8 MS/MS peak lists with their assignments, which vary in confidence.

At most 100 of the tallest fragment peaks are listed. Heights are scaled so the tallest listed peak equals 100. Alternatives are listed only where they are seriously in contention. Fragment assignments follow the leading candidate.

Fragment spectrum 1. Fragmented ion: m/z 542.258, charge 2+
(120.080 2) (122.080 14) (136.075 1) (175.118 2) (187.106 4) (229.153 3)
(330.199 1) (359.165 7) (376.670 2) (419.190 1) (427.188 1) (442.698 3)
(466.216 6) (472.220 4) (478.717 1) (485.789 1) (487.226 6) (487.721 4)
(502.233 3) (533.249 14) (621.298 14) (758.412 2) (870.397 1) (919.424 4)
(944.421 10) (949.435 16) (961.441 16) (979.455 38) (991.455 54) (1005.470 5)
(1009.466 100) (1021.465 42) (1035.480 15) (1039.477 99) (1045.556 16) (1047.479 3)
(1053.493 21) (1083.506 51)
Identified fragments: -
Match: no peptide assigned

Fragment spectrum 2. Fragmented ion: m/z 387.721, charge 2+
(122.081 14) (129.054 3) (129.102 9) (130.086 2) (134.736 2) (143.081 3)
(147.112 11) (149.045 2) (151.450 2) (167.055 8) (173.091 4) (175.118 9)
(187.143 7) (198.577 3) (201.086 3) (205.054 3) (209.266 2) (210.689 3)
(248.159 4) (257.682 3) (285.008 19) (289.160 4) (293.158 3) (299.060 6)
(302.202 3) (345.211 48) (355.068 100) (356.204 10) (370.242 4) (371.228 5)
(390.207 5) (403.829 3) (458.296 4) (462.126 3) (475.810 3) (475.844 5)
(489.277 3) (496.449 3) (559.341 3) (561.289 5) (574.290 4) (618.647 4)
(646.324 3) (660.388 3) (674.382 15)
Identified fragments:
147.112	y1 +K
248.159	y2 +T
345.211	y3 +P
458.296	y4 +I
559.341	y5 +T
660.388	y6 +T
129.102	y1-H2O
130.086	y1-NH3
Match: NTTIPTK
Est. probability: 0.95
Mods: none; Explained intensity: 23%; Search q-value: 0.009

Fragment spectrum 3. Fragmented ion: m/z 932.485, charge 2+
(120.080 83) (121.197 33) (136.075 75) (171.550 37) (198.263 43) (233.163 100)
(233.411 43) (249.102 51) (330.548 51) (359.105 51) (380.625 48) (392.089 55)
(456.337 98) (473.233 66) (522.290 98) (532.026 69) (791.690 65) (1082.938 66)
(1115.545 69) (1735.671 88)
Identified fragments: -
Match: none found

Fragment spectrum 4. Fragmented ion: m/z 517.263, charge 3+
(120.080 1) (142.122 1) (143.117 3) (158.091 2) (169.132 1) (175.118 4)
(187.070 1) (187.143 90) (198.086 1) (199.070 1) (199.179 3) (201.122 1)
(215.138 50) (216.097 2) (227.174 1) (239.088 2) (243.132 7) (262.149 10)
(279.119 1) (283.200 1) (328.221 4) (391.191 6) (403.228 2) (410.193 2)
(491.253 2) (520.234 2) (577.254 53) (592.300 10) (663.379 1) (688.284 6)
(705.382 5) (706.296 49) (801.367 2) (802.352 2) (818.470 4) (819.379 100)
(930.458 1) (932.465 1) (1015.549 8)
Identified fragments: -
Match: unidentified

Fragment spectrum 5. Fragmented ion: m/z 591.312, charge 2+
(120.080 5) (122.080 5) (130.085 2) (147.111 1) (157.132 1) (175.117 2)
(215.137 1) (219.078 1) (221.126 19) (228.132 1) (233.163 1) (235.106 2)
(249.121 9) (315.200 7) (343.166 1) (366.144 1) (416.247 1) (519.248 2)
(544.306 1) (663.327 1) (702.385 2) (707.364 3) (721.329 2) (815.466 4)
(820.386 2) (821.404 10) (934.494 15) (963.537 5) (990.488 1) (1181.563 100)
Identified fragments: -
Match: unknown

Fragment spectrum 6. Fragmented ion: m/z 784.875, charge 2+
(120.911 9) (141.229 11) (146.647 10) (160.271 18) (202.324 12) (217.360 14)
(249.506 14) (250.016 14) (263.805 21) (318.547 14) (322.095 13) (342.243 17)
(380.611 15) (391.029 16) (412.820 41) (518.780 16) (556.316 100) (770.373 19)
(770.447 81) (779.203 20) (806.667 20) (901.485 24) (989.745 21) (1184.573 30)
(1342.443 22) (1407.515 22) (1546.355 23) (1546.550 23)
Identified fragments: -
Match: not identified

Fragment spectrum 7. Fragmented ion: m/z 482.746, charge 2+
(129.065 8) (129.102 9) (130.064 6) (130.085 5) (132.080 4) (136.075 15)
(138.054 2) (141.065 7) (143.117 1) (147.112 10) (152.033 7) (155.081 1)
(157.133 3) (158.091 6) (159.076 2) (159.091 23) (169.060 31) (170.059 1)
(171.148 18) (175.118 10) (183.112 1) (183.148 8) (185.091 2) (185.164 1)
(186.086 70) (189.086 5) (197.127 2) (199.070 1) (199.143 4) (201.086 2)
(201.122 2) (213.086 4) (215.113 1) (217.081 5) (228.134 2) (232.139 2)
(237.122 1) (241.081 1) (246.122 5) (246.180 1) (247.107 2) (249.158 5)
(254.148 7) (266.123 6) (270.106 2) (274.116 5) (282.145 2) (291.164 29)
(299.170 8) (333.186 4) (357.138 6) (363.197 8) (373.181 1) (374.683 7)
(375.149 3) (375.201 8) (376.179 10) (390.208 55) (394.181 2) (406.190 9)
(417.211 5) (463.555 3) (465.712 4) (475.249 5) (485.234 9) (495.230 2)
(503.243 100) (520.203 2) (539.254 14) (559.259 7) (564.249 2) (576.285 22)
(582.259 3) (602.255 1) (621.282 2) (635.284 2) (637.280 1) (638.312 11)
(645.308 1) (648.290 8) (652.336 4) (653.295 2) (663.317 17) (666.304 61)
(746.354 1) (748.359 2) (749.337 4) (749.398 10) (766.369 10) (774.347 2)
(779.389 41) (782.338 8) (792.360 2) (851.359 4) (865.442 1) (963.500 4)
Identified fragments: -
Match: unidentified

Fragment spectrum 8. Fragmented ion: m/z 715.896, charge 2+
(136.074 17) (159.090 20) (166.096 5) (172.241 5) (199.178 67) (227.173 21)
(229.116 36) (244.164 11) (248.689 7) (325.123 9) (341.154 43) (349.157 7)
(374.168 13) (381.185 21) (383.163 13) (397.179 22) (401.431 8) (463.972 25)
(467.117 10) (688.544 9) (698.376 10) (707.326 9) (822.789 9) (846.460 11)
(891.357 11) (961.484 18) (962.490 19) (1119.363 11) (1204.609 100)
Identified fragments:
846.460	y7
961.484	y8 +D
1204.609	y11 +GSV
227.173	b2 +LI
199.178	a2
962.490	y8 iso1
Match: LIGSVDVEESVKR
Est. probability: 0.55

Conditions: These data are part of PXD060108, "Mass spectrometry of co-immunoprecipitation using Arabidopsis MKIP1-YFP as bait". Origin (species): Arabidopsis thaliana. Co-immunoprecipitation with anti-YFP beads coupled to shotgun proteomics was used to identify proteins bound to the plastid protein MKIP1 in Arabidopsis lines expressing MKIP1-YFP, with untransformed wild-type (Col-0) plants as controls. Three independent experiments with multiple replicate plants were analysed separately. Cleaved with trypsin. The mass spectrometer was Q Exactive. Multiply charged fragments may be listed at their singly charged m/z, since the data were charge-deconvoluted.